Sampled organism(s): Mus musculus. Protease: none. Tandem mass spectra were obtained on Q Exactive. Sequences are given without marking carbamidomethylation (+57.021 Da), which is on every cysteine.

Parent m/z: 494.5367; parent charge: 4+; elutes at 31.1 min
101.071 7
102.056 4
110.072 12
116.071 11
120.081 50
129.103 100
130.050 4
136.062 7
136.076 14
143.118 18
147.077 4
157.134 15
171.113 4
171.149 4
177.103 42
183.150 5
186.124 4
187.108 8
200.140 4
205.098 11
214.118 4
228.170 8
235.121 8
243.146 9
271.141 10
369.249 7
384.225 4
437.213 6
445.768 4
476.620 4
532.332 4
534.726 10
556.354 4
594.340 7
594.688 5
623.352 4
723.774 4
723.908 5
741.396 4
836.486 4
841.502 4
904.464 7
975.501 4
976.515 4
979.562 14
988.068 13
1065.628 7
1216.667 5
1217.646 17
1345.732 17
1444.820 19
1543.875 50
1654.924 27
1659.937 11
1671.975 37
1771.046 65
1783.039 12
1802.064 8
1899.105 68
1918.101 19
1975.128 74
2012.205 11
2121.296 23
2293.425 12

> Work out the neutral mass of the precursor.
1974.118 Da, found by subtracting 1.00728 from the m/z and multiplying the difference by 4.

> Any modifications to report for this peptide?
No modifications to list.

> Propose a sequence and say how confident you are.
GFVKVVKNKAYFKRYQ (almost certain)

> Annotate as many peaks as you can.
y1 (147.077), y4 (594.340), y5 (741.396), y6 (904.464), y7 (975.501), y9 (1217.646), y10 (1345.732), y11 (1444.820), y12 (1543.875), y13 (1671.975), y13(2+) (836.486), y14 (1771.046), y15 (1918.101), b2 (205.098), y1-NH3 (130.050), y13-NH3 (1654.924), a2 (177.103), precursor(2+) (988.068), precursor (1975.128), KA internal (200.140), VK internal (228.170), KN internal (243.146), imm Q (101.071), imm F (120.081), imm Y (136.076)

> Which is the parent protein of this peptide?
Large ribosomal subunit protein uL18 (Rpl5, P47962), residues 2 to 17.

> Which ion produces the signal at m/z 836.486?
The ion at m/z 836.486 is y13(2+), corresponding to the last 13 residues (KVVKNKAYFKRYQ), charge 2+.